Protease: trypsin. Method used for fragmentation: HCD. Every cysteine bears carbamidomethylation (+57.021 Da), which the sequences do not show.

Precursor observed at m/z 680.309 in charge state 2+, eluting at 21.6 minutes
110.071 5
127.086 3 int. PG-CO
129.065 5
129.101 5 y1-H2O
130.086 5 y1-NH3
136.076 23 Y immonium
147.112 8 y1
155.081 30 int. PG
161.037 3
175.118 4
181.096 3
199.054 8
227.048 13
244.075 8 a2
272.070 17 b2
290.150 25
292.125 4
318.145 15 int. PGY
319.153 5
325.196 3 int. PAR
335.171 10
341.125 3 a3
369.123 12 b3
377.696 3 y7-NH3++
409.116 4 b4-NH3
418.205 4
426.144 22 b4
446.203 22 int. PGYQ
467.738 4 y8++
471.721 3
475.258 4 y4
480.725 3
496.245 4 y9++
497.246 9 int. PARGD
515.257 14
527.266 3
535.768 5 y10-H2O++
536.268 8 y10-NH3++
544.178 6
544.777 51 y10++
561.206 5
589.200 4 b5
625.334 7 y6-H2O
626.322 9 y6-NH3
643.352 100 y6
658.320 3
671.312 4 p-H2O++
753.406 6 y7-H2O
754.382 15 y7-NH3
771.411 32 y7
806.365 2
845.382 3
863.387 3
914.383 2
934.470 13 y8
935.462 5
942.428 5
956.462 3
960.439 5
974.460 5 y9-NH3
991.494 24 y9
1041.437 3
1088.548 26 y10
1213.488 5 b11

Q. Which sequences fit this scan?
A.
#1 CQ[-17.0265]PGYQPARGDK | 0.90

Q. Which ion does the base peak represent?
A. The peak at m/z 643.352 is y6: the last 6 residues (PARGDK), charge 1+.

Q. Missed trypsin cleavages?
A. missed=1; after R9.

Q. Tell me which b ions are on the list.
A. b2, b3, b4, b5 and b11.